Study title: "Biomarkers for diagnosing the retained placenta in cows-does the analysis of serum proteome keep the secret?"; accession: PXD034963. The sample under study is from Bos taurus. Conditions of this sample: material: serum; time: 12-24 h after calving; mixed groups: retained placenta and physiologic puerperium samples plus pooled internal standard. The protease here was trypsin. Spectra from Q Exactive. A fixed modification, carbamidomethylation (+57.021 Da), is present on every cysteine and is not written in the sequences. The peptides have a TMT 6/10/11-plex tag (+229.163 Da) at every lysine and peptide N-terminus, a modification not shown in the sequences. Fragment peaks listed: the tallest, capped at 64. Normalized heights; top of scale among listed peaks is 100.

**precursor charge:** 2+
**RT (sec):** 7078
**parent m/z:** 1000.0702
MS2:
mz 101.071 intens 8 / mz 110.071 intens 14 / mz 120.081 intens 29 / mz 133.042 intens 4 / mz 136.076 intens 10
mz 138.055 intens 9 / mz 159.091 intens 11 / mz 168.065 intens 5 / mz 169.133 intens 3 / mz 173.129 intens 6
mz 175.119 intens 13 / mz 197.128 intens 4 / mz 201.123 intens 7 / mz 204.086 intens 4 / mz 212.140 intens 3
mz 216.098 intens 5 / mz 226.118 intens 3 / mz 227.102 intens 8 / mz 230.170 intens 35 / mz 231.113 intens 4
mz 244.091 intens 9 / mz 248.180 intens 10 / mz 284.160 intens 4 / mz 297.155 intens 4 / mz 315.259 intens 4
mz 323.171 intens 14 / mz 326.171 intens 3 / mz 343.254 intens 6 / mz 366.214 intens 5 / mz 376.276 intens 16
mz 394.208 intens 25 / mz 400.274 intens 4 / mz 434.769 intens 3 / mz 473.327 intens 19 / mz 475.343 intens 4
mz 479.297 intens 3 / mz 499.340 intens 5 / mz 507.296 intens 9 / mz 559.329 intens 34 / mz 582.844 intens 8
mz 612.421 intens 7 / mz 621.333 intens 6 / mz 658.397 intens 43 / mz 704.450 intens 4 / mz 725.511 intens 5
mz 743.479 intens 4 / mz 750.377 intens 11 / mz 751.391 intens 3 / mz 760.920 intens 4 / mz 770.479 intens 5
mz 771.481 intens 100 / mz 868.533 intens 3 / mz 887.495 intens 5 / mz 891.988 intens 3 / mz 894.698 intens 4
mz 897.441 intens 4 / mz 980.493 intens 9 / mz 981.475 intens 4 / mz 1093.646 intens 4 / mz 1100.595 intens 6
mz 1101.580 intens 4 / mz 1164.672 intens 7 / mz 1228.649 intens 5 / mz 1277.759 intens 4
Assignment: ITDVIPPQAINEFTVL
P(correct): 0.99
PTMs: only the fixed ones
Calculated mass: 1998.1240 Da
Share of listed intensity explained: 53%
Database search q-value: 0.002
Protein: Antithrombin-III (SERPINC1, P41361)
Position in protein: 231-246
Neutral mass: 1998.126 Da
Stretches of unproven order: T2-D3, P7-Q8, N11-L16
Identified fragments: 101.071: Imm-Q; 120.081: Imm-F; 230.170: intact tag; 297.155: PQA internal; 315.259: a1; 323.171: PPQ internal; 343.254: b1; 394.208: PPQA internal; 559.329: b3; 621.333: PPQAIN internal; 658.397: b4; 771.481: b5; 868.533: b6; 1093.646: b8; 1164.672: b9; 1228.649: y11; 1277.759: b10